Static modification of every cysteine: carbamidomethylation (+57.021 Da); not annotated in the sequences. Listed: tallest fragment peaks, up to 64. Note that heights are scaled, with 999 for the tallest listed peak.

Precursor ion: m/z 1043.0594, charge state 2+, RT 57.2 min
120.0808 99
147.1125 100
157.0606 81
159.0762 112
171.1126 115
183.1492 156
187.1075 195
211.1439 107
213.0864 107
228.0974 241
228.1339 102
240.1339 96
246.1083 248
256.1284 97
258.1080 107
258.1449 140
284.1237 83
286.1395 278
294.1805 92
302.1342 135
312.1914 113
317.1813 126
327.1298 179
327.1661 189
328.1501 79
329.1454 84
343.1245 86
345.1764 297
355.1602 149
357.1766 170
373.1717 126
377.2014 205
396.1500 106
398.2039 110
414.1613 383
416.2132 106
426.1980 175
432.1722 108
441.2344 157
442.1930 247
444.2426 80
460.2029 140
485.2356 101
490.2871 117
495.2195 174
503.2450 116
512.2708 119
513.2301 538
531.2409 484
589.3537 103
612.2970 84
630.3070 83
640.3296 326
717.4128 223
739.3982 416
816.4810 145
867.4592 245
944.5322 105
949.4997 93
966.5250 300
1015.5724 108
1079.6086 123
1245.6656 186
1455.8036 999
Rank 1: ADVSSAVPLTEAQVQVITEK, 0.99
Modifications: none
Formula: C90H153N23O33
Theoretical neutral mass: 2084.1001 Da
Mass error: +2.0 ppm
Explained intensity: 65%
Backbone bonds with an ion: 14 of 19
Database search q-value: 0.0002
Source protein: ATP synthase subunit delta (atpH, Q31RF2)
Residues: 111-130
Stretches of unproven order: A1-V3, P8-L9, T10-E11, T18-E19
Peak annotations:
| m/z | ion |
|---|---|
| 147.11 | y1 |
| 159.08 | a2 |
| 171.11 | AV internal |
| 183.15 | PL-CO internal |
| 187.11 | VS internal |
| 211.14 | PL internal |
| 228.10 | SSA-H2O internal |
| 228.13 | QV internal |
| 246.11 | SSA internal |
| 258.14 | a3 |
| 284.12 | DVS-H2O internal |
| 286.14 | b3 |
| 294.18 | PLT-H2O internal |
| 302.13 | DVS internal |
| 312.19 | PLT internal |
| 329.15 | EAQ internal |
| 345.18 | a4 |
| 355.16 | b4-H2O |
| 373.17 | b4 |
| 377.20 | y3 |
| 441.23 | PLTE internal |
| 442.19 | b5-H2O |
| 460.20 | b5 |
| 490.29 | y4 |
| 503.25 | a6 |
| 512.27 | PLTEA internal |
| 513.23 | b6-H2O |
| 531.24 | b6 |
| 589.35 | y5 |
| 612.30 | b7-H2O |
| 630.31 | b7 |
| 640.33 | PLTEAQ internal |
| 717.41 | y6 |
| 816.48 | y7 |
| 944.53 | y8 |
| 1015.57 | y9 |
| 1245.67 | y11 |
| 1455.80 | y13 |

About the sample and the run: Sampled organism(s): Synechococcus elongatus PCC 7942 = FACHB-805. Isolated thylakoid membranes digested in-solution with trypsin (Rapigest, ammonium bicarbonate), C18 StageTip desalting; nanoLC-MS/MS on a Q Exactive in data-dependent top-10 mode; label-free quantification in Progenesis QI. Conditions of this sample: strain: PCC 7942; material: isolated thylakoid membranes; genotype: wild type; medium: BG11; treatment: growth light (40 µmol photons m-2 s-1); time: 14 days. The sample was digested using trypsin. The peptides were measured on Q Exactive.